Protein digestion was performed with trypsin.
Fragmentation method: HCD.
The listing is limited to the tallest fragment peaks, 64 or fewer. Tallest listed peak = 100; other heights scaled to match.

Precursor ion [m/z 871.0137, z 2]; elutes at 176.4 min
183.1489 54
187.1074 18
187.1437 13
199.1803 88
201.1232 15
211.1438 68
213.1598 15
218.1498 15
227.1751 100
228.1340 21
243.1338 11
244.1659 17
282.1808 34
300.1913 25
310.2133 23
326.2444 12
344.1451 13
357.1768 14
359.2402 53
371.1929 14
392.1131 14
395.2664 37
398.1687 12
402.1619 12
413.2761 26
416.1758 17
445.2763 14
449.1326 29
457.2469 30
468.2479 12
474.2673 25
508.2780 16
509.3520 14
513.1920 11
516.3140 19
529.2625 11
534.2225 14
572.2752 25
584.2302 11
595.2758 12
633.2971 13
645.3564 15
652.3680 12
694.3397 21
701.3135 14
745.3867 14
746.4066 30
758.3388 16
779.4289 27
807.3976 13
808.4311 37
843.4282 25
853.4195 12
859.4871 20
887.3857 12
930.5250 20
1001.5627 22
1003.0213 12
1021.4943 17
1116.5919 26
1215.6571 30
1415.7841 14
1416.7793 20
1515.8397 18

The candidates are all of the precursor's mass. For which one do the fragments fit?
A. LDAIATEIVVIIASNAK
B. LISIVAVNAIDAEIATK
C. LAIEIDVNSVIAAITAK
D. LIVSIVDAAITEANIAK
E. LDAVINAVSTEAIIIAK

Answer: D

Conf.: 90%
Fragment assignments:
ion	m/z
a2	199.1803
y2-NH3	201.1232
y2	218.1498
b2	227.1751
int. IVS-H2O	282.1808
int. IVS	300.1913
b3	326.2444
int. VDAA	357.1768
int. DAAI	371.1929
b4-H2O	395.2664
b4	413.2761
int. TEAN	416.1758
y4	445.2763
y5	516.3140
y6	645.3564
y7	746.4066
y8	859.4871
y9	930.5250
y10	1001.5627
y11	1116.5919
y12	1215.6571
y14	1415.7841
y14 13C	1416.7793